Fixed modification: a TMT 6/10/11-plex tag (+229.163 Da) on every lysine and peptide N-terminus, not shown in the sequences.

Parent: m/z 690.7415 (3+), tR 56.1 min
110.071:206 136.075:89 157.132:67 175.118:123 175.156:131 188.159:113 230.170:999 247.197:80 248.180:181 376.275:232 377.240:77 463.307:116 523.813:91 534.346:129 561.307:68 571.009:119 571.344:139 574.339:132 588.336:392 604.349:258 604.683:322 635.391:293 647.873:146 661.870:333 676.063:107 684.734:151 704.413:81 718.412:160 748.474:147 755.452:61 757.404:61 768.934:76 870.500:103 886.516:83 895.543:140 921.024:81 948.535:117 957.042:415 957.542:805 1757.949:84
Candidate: TTEKQEFITASK (high, 99%)
Share of listed intensity explained: 46%
Explained peaks: 230.170 is tag ion, 588.336 is b6^2, 661.870 is b7^2, 635.391 is y4, 376.275 is y1, 718.412 is b8^2, 684.734 is parent-H2O^3, 748.474 is y5, 895.543 is y6, 534.346 is y3, 463.307 is y2, 870.500 is y11^2, 523.813 is b5^2, 768.934 is b9^2, 561.307 is b3, 755.452 is y9^2

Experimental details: Sampled organism(s): Plasmodium falciparum. Schizont-stage infected erythrocytes purified, lysed; streptavidin pull-down of biotinylated proteins, on-bead trypsin digestion, TMT6plex labelling and pooling; nanoLC C18 (HSS T3), Q Exactive Plus, positive DDA. The sample: material: schizont-infected erythrocytes; genotype: PfAIP-2xFKBP-GFP with mCherry-FRB-BirA* ligase; extract: streptavidin enrichment of biotinylated proteins; method: TMT labelling, nanoLC-MS/MS Q Exactive Plus, positive DDA; mixed samples: rapalog-treated and untreated. Protein cleavage by trypsin.